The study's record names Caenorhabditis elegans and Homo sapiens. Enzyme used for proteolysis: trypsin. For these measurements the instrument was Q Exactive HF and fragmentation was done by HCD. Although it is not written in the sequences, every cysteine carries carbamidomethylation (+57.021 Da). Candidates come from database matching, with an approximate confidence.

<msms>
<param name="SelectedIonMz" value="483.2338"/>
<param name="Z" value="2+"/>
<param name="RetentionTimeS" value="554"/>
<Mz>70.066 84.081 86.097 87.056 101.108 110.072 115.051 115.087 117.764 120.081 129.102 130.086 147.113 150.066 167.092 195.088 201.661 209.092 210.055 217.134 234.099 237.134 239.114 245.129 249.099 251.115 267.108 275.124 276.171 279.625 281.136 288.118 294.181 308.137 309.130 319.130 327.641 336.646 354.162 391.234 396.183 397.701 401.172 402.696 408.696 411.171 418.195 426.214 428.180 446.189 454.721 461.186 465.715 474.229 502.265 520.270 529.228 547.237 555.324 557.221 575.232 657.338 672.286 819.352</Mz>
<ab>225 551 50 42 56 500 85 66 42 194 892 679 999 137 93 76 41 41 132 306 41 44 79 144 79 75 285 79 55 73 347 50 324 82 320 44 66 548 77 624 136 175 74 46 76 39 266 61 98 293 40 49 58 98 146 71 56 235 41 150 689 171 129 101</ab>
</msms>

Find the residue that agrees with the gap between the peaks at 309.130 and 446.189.
Delta = 137.059; match: histidine (H) (residue mass 137.059).

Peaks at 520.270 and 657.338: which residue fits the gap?
That is a gap of 137.068, so it matches histidine (H) (residue mass 137.059).

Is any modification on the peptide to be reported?
No modification to report.

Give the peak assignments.
147.11 → y1
294.18 → y2
391.23 → y3
520.27 → y4
657.34 → y5
397.70 → y6^2
426.21 → y7^2
454.72 → y8^2
115.05 → b2
309.13 → b4
446.19 → b5
575.23 → b6
288.12 → b6^2
672.29 → b7
336.65 → b7^2
819.35 → b8
129.10 → y1-H2O
130.09 → y1-NH3
276.17 → y2-H2O
502.27 → y4-H2O
428.18 → b5-H2O
557.22 → b6-H2O
327.64 → b7-H2O^2
401.17 → b8-H2O^2
87.06 → a2
281.14 → a4
418.20 → a5
547.24 → a6
474.23 → precursor-H2O^2
167.09 → internal GH-CO
195.09 → internal GH
217.13 → internal PF-CO
239.11 → internal HE-CO
245.13 → internal PF
249.10 → internal HE-H2O
267.11 → internal HE
275.12 → internal HH
461.19 → internal GHHE
70.07 → Imm-P
84.08 → Imm-K-NH3
101.11 → Imm-K
110.07 → Imm-H
120.08 → Imm-F

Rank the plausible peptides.
GGGHHEPFK
Confidence: secure
Close rivals: none close

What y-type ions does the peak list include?
y1, y2, y3, y4, y5, y6, y7 and y8.

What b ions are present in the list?
b2, b4, b5, b6, b7 and b8.

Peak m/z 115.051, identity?
That peak, m/z 115.051, is b2: the first 2 residues (GG), charge 1+.

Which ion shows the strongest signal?
The signal at m/z 147.113 corresponds to y1, namely the last residue (K), charge 1+.